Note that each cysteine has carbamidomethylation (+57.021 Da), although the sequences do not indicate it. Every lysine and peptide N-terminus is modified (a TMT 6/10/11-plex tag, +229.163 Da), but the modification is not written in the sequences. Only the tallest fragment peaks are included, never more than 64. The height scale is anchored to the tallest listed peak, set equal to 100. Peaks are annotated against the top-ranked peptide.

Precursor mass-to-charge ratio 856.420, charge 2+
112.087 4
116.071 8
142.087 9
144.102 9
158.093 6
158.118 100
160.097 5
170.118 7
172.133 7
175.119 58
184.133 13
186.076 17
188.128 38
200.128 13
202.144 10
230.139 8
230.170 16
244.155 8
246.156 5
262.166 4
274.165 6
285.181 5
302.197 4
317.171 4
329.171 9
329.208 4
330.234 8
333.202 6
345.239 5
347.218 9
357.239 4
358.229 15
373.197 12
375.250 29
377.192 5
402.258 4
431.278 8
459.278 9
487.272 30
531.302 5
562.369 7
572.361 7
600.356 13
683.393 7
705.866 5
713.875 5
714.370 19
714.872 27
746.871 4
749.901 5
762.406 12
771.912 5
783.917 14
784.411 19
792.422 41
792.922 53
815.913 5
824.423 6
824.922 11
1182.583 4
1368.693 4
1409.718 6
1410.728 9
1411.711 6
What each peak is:
mz,ion
175.119,y1 +R
402.258,y3 +AR
531.302,y4 +E
358.229,b1 +Q
487.272,b2 +E
600.356,b3 +L
158.093,y1-NH3
683.393,b4-CH4SO
330.234,a1
459.278,a2
572.361,a3
824.423,p-CH4SO^2
112.087,imm. R-NH3
230.170,intact tag
824.922,p-CH4SO^2 iso1
Peptide call: QELM[Oxidation]ASM[Oxidation]EEARR [near certain]
PTMs: oxidation on M4 and oxidation on M7 | Monoisotopic mass: 1710.8232 Da | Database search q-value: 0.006 | From protein: Plectin (Plec, Q9QXS1) | Taxon: Mus musculus | Precursor neutral mass: 1710.825 Da | Order not fixed by the main ion series: M4-E8, A10-R11

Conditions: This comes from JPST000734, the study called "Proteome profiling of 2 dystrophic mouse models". Organism of origin: Mus musculus. Sample details: strain: C57BL/6 background; material: tibialis anterior muscle; health: mixed: healthy and Duchenne muscular dystrophy models; time: 16 weeks of age; multiplexed genotypes: wild type, mdx, mdx52 (3 mice each); fraction: IEF fraction 62. Digestion of the proteins employed trypsin. The measurements used Q Exactive as the mass spectrometer and HCD for fragmentation.